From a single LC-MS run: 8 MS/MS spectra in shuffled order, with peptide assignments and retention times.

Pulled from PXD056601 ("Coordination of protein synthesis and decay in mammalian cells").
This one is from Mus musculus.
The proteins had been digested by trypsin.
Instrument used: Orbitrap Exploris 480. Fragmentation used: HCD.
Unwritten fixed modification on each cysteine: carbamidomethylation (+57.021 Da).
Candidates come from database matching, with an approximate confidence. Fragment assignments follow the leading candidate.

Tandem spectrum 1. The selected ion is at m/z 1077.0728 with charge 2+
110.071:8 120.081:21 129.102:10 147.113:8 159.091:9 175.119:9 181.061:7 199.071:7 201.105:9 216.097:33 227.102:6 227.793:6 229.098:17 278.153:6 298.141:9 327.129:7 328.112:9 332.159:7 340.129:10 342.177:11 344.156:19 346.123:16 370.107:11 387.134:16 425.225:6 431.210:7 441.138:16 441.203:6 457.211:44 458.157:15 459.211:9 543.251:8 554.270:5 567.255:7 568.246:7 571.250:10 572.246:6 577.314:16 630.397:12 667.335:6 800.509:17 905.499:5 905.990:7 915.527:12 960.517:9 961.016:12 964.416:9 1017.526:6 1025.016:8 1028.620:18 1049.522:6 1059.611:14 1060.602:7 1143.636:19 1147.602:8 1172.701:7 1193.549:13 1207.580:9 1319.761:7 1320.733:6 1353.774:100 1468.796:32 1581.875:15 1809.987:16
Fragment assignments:
* 1353.774 = y13
* 457.211 = PMLD internal
* 216.097 = b2
* 1468.796 = y14
* 1143.636 = y11
* 344.156 = b3
* 1028.620 = y10
* 800.509 = y8
* 229.098 = PM internal
* 1809.987 = y17
* 1581.875 = y15
* 915.527 = y9
* 630.397 = y6
* 961.016 = y18-NH3++
* 201.105 = PM-CO internal
* 960.517 = y18-H2O++
* 175.119 = y1
* 199.071 = b2-NH3
* 327.129 = b3-NH3
* 667.335 = b6-H2O
* 441.203 = b4
* 572.246 = b5
* 905.499 = y17++
Sequence: SQQPMLDPIDLDAVSALLAR, probable
RT: 133.0 min

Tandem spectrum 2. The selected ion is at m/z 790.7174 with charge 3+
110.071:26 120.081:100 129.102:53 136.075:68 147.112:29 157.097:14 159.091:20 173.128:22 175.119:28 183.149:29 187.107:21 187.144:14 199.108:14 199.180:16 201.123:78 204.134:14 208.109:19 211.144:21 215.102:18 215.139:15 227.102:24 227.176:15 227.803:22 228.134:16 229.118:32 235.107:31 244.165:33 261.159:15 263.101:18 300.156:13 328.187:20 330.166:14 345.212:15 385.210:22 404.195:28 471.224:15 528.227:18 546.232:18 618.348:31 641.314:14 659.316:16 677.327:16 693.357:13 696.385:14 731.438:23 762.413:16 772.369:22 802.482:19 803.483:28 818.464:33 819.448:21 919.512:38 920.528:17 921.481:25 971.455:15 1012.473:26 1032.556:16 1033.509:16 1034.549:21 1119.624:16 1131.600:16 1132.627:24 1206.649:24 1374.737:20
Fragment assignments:
* 201.123 = a2
* 129.102 = y1-H2O
* 919.512 = y9
* 818.464 = y8
* 244.165 = y2
* 229.118 = b2
* 618.348 = y6
* 147.112 = y1
* 1012.473 = y19-NH3++
* 1206.649 = y12
* 731.438 = y7
* 385.210 = VSTP internal
* 772.369 = b7-H2O
* 328.187 = y3-NH3
* 528.227 = b5-H2O
* 546.232 = b5
* 659.316 = b6
* 1119.624 = y11
* 345.212 = y3
* 641.314 = b6-H2O
* 330.166 = b3
Sequence: DLTDTLMENMSSLTSLSVSTPK, secure
RT: 132.7 min

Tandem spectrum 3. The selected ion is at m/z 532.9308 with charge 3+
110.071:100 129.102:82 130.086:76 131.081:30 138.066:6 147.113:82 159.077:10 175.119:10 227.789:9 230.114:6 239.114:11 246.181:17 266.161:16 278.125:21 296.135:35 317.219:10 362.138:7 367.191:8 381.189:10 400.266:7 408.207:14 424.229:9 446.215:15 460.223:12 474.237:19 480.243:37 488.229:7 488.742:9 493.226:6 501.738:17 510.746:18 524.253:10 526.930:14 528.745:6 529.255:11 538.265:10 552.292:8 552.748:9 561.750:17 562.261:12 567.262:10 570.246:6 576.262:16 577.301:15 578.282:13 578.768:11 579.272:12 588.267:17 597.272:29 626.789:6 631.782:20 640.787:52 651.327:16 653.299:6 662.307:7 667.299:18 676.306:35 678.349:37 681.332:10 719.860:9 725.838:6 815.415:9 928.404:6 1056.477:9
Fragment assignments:
* 110.071 = H immonium
* 129.102 = y1-H2O
* 147.113 = y1
* 130.086 = y1-NH3
* 640.787 = b11++
* 678.349 = y6
* 480.243 = y12+++
* 676.306 = b12++
* 296.135 = b3
* 131.081 = a2
* 278.125 = b3-H2O
* 631.782 = b11-H2O++
* 510.746 = b9++
* 667.299 = b12-H2O++
* 501.738 = b9-H2O++
* 246.181 = y2
* 266.161 = HK internal
* 576.262 = b10++
* 651.327 = y11++
* 577.301 = y5
* 408.207 = y7++
* 526.930 = p-H2O+++
* 578.282 = y10-H2O++
* 579.272 = y10-NH3++ iso1
* 460.223 = b8++
* 578.768 = y10-NH3++
* 239.114 = TH internal
* 567.262 = b10-H2O++
* 317.219 = y3
* 159.077 = b2
* 681.332 = b6
* 424.229 = b4
* 815.415 = y7
* 719.860 = y12++
* 552.292 = b5
* 362.138 = TME internal
* 725.838 = b13++
Sequence: SAHKQETHTMEAVK, secure
RT: 33.5 min

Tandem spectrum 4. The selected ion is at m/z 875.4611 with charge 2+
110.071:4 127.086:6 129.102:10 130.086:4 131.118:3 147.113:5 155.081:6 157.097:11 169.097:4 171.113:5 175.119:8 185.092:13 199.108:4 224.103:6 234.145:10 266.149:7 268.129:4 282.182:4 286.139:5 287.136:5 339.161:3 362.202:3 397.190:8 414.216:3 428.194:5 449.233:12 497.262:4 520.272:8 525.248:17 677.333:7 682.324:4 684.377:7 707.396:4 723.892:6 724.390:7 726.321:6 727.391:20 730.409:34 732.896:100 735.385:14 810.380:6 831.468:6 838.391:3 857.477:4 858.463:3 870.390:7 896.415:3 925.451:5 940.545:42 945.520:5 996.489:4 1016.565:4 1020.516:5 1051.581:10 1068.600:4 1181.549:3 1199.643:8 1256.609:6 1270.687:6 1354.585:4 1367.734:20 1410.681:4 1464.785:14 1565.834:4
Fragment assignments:
* 732.896 = y14++
* 940.545 = y9
* 730.409 = y7
* 1367.734 = y13
* 525.248 = PPAMQ internal
* 1464.785 = y14
* 185.092 = b2
* 449.233 = y4
* 157.097 = a2
* 234.145 = y2
* 129.102 = y1-H2O
* 1051.581 = y10-NH3
* 520.272 = y5
* 397.190 = PPAM internal
* 1199.643 = y11
* 266.149 = PPA internal
* 724.390 = y14-NH3++
* 1270.687 = y12
* 810.380 = b8
* 723.892 = y14-H2O++
* 147.113 = y1
* 286.139 = b3
* 171.113 = PT-CO internal
* 428.194 = PAMQ internal
* 1020.516 = b10
* 287.136 = ASQ internal
* 199.108 = PT internal
* 1068.600 = y10
* 268.129 = b3-H2O
* 169.097 = PA internal
* 682.324 = b7
* 1565.834 = y15
* 130.086 = y1-NH3
* 282.182 = PLA internal
* 362.202 = y3
Sequence: SPTPPAMQPLPLASQSK, secure
RT: 91.9 min

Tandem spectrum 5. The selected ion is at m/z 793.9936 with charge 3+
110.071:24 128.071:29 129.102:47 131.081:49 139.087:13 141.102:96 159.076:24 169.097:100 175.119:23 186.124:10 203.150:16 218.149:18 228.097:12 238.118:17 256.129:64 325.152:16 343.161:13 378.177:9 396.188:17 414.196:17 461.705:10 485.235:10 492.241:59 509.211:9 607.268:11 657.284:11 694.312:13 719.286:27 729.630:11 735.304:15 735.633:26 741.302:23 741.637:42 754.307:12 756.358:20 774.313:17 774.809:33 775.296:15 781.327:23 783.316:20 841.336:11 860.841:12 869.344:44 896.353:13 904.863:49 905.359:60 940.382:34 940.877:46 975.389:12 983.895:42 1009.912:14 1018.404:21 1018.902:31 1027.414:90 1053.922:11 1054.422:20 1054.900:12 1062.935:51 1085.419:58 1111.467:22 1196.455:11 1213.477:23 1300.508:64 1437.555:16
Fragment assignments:
* 169.097 = AP internal
* 141.102 = AP-CO internal
* 1027.414 = y20++
* 256.129 = b3
* 1300.508 = y12
* 905.359 = y17++ iso1
* 492.241 = y4
* 1085.419 = y10
* 1062.935 = y21++
* 131.081 = a2
* 904.863 = y17++
* 940.877 = y18++ iso1
* 869.344 = y16++
* 741.637 = y22+++ iso1
* 983.895 = y19++
* 940.382 = y18++
* 774.809 = y14-NH3++
* 1018.902 = y20-NH3++
* 719.286 = y13++
* 110.071 = H immonium
* 159.076 = b2
* 175.119 = y1
* 1213.477 = y11
* 781.327 = y7
* 741.302 = y22+++
* 1018.404 = y20-H2O++
* 783.316 = y14++
* 1054.422 = y21-NH3++
* 396.188 = b5-H2O
* 774.313 = y14-H2O++
* 414.196 = b5
* 238.118 = b3-H2O
* 1437.555 = y13
* 343.161 = PASS internal
* 896.353 = y17-NH3++
* 975.389 = y19-NH3++
* 1053.922 = y21-H2O++
* 607.268 = y5
* 1196.455 = y11-NH3
* 485.235 = PASSAA internal
Sequence: SAPASSAAGDQHSQGSCSSDSTER, secure
RT: 36.1 min

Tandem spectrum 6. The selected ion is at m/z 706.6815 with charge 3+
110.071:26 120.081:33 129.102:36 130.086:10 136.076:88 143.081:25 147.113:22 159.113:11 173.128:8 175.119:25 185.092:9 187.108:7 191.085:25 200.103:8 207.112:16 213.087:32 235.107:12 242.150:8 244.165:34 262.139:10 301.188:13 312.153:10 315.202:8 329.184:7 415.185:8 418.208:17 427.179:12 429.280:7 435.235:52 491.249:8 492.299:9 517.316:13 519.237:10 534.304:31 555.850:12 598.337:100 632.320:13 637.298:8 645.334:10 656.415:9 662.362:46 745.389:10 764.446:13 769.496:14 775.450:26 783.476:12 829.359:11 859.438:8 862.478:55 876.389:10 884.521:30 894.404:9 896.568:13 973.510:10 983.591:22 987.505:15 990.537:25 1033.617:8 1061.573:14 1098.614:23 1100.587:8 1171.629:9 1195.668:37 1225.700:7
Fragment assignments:
* 136.076 = Y immonium
* 862.478 = y7
* 435.235 = y3
* 662.362 = y5
* 120.081 = F immonium
* 534.304 = y4
* 775.450 = y6
* 990.537 = y8
* 175.119 = y1
* 418.208 = y3-NH3
* 1061.573 = y9
* 973.510 = y8-NH3
* 876.389 = b7-H2O
* 645.334 = y5-NH3
* 894.404 = b7
* 185.092 = b3-NH3++
* 329.184 = QSL internal
Sequence: EQKFETMYAQSLQVPYR, secure
RT: 95.0 min

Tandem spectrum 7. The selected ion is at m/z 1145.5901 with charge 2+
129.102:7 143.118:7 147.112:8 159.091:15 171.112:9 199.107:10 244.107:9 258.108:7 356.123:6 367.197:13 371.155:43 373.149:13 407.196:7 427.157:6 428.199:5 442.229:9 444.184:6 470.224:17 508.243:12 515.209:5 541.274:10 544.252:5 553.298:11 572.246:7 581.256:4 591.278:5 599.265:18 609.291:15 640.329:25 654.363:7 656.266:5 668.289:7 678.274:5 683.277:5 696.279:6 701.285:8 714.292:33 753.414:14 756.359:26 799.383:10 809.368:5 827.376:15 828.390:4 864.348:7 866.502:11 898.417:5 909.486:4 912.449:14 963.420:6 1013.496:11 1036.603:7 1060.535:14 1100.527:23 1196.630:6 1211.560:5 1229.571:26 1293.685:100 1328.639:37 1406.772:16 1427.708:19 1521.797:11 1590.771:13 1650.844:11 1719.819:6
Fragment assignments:
* 1293.685 = y12
* 371.155 = PTGD internal
* 640.329 = b7
* 599.265 = PTGDVE internal
* 470.224 = PTGDV internal
* 1406.772 = y13
* 753.414 = y7
* 1060.535 = y20++
* 367.197 = y3
* 866.502 = y8
* 1521.797 = y14
* 1650.844 = b16
* 553.298 = y5
* 171.112 = b2
* 147.112 = y1
* 1036.603 = y10
* 129.102 = y1-H2O
* 654.363 = PCGLLL internal
* 143.118 = a2
* 1196.630 = y11
* 428.199 = LPCG internal
Sequence: AVPTGDVEDLPCGLLLSSVGYK, secure
Likely also present: WGEAGAEYVVESTGVFTTMEK [z=2] - b2 244.107, b3 373.149, y3 407.196, b4 444.184, y4 508.243, b6 572.246, y5 609.291, b7 701.285, y6 756.359, b8 864.348, y8 912.449, b9 963.420, y9 1013.496, y10 1100.527, y11 1229.571, y12 1328.639, y13 1427.708, y14 1590.771, y15 1719.819
RT: 124.9 min

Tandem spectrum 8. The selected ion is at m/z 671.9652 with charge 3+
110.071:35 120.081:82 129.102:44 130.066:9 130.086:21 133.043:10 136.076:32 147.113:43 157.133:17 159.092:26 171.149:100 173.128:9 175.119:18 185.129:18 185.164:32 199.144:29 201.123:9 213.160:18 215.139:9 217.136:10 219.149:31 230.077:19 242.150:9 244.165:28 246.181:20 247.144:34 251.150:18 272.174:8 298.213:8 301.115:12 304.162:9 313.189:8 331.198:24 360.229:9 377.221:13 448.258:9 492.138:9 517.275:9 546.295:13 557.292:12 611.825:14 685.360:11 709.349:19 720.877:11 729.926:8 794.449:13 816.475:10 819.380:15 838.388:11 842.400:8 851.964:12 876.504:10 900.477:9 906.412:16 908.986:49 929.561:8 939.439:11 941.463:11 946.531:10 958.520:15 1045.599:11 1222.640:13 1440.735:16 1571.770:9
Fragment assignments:
* 120.081 = F immonium
* 129.102 = y1-H2O
* 147.113 = y1
* 247.144 = b2
* 219.149 = a2
* 244.165 = y2
* 159.092 = W immonium
* 331.198 = y3
* 130.086 = y1-NH3
* 906.412 = y8
* 819.380 = y7
* 133.043 = C(cam) immonium
* 517.275 = y4
* 492.138 = TCDD internal
* 360.229 = b3
* 313.189 = y3-H2O
Sequence: VFIWTCDDASGNMWSPK, secure
RT: 118.1 min